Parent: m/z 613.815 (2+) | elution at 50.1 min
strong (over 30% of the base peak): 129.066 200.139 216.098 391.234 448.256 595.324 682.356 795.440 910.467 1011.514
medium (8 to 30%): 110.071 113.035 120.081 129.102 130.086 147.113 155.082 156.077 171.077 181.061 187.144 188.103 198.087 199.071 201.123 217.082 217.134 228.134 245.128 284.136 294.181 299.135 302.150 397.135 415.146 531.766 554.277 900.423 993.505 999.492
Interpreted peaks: 147.113 [y1 +K], 294.181 [y2 +F], 391.234 [y3 +P], 448.256 [y4 +G], 595.324 [y5 +F], 682.356 [y6 +S], 795.440 [y7 +L], 910.467 [y8 +D], 1011.514 [y9 +T], 216.098 [b2 +TN], 129.102 [y1-H2O], 130.086 [y1-NH3], 993.505 [y9-H2O], 554.277 [y10-H2O^2], 198.087 [b2-H2O], 199.071 [b2-NH3], 299.135 [b3-H2O], 415.146 [b4-NH3], 188.103 [a2], 155.082 [GP internal], 201.123 [LS internal], 217.082 [TD internal], 217.134 [PF-CO internal], 245.128 [PF internal], 302.150 [FGP internal], 120.081 [imm(F)]
Proposed sequence: TNTDLSFGPFK (probable)
Mods: none
Chemical formula: C56H83N13O18
Monoisotopic mass: 1225.5979 Da
Intensity explained: 76%
Cleavages seen: 9 of 10
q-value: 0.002
Neutral mass: 1225.615 Da
Termini: one end was not made by the enzyme
Order taken from the database: T1-N2

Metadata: The proteins were cleaved with trypsin. Fragmentation: HCD.